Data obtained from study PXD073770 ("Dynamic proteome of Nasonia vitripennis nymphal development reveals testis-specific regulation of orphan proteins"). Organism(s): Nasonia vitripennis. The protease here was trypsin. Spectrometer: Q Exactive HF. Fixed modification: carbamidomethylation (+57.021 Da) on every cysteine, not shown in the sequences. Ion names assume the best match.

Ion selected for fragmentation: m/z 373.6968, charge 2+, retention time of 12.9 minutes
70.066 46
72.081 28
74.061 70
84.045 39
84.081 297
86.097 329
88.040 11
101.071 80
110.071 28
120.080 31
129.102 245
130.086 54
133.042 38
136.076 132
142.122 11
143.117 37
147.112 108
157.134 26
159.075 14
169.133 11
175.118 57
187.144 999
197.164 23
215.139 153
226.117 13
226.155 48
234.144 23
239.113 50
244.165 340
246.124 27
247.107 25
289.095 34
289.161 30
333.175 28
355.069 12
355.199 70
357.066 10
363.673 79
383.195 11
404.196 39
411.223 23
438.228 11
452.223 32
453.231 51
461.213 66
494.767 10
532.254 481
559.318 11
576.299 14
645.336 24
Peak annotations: imm(P) 70.066; a1 74.061; imm(K-NH3) 84.081; imm(L/I) 86.097; y1-H2O 129.102; y1-NH3 130.086; imm(C(cam)) 133.042; y1 147.112; a2 187.144; b2 215.139; y2-H2O 226.155; y2 244.165; internal AGC 289.095; y3 404.196; y4 461.213; y5 532.254; y6 645.336
Rank 1: TLAGCPK
Confidence: near certain
Alternatives: none
Formula: C31H55N9O10S
Error: -0.3 ppm
Share of listed intensity explained: 76%
Backbone bonds with an ion: 6 of 6
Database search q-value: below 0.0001
Stretches of unproven order: none